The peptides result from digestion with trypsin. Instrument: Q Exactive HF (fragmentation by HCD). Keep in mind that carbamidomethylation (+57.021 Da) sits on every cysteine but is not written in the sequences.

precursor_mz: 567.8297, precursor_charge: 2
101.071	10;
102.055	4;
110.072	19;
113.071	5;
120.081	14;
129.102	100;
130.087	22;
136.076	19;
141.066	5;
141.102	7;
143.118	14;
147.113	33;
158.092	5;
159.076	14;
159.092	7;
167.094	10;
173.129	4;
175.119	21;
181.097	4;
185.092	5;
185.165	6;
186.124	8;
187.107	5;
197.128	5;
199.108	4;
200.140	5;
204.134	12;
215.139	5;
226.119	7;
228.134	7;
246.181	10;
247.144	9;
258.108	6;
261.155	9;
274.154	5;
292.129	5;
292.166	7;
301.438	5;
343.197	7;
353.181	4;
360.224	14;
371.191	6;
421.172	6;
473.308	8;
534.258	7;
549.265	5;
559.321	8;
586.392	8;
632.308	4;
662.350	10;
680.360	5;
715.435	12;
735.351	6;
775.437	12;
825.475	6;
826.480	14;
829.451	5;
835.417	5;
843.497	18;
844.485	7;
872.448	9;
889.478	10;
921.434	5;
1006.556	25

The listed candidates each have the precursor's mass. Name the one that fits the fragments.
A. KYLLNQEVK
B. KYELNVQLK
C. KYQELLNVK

Candidate C: KYQELLNVK. The b and y ions that match come to 6 for A, 4 for B and 13 for C.

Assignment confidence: very high
Labelled peaks: 147.113: y1; 246.181: y2; 360.224: y3; 473.308: y4; 586.392: y5; 715.435: y6; 843.497: y7; 1006.556: y8; 292.166: b2; 549.265: b4; 662.350: b5; 775.437: b6; 889.478: b7; 129.102: y1-H2O; 130.087: y1-NH3; 343.197: y3-NH3; 825.475: y7-H2O; 274.154: b2-H2O; 872.448: b7-NH3; 559.321: precursor-NH3^2; 353.181: QEL-H2O internal; 371.191: QEL internal; 421.172: YQE internal; 534.258: YQEL internal; 101.071: imm Q; 102.055: imm E; 136.076: imm Y